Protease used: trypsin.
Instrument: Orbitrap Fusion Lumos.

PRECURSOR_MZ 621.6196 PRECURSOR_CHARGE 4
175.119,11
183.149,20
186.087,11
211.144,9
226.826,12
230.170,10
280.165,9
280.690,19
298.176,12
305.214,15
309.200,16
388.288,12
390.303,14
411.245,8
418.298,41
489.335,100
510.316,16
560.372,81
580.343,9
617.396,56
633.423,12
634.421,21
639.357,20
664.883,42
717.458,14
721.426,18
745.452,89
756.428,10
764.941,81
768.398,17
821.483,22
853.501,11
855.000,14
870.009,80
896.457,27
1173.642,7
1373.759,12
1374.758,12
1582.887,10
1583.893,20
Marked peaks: y1+ +R at 175.119; y3+ +HV at 411.245; y4+ +V at 510.316; y5+ +E at 639.357; y6+ +E at 768.398; y7+ +Q at 896.457; y8++ +K[TMTpro] at 664.883; y9++ +I at 721.426; y10++ +S at 764.941; y11++ +L at 821.483; y12++ +P at 870.009; y12+++ at 580.343; b1+ +[TMTpro]-I at 418.298; b2+ +A at 489.335; b3+ +A at 560.372; b4+ +G at 617.396; b5+ +Q at 745.452; y10-NH3++ at 756.428; a1+ at 390.303; a5+ at 717.458; int. PL-CO at 183.149; int. GQ at 186.087; int. PL at 211.144; int. PLS-H2O at 280.165; int. PLS at 298.176; int. SIK[TMTpro] at 633.423; intact tag at 305.214
Top candidate: [TMTpro]-IAAGQPLSIK[TMTpro]QEEVHVR
Estimated confidence: very high, 99%
Monoisotopic mass: 2482.4517 Da; Error: -1.0 ppm; Matched intensity: 83%; Precursor neutral mass: 2482.449 Da; Residues the ladder does not order: H15-V16